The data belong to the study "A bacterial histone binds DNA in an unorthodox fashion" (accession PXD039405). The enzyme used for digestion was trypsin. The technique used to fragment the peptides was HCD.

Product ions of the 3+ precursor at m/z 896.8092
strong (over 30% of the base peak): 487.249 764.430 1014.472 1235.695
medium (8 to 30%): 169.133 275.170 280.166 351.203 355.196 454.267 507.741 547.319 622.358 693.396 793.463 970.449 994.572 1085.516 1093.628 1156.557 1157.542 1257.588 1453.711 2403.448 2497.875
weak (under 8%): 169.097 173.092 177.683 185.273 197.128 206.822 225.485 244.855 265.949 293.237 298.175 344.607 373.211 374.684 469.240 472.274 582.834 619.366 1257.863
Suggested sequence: TAVTVPKPEAVAAPVTAAPAEETPDQK, probability 0.99
Formula: C118H194N30O41 | Theoretical neutral mass: 2687.4018 Da | Share of listed intensity explained: 72% | Backbone bonds with an ion: 13 of 26 | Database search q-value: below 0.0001 | Source protein: Probable O-linked GlcNAc transferase (Bd3840, Q6MGT2) | Location: 99-125 | Taxon: Bdellovibrio bacteriovorus
Fragment ions: 275.170 -> y2 +QK, 487.249 -> y4 +PD, 1014.472 -> y9, 507.741 -> y9^2, 1085.516 -> y10 +A, 1156.557 -> y11 +A, 1257.588 -> y12 +T, 1453.711 -> y14 +PV, 173.092 -> b2 +TA, 373.211 -> b4 +VT, 472.274 -> b5 +V, 994.572 -> b10, 1093.628 -> b11 +V, 547.319 -> b11^2, 582.834 -> b12^2 +A, 1235.695 -> b13 +A, 469.240 -> y4-H2O, 355.196 -> b4-H2O, 454.267 -> b5-H2O, 793.463 -> b17-H2O^2, 169.097 -> int AP, 169.133 -> int VP-CO, 197.128 -> int VP, 280.166 -> int TVP-H2O, 298.175 -> int TVP, 622.358 -> int PKPEAV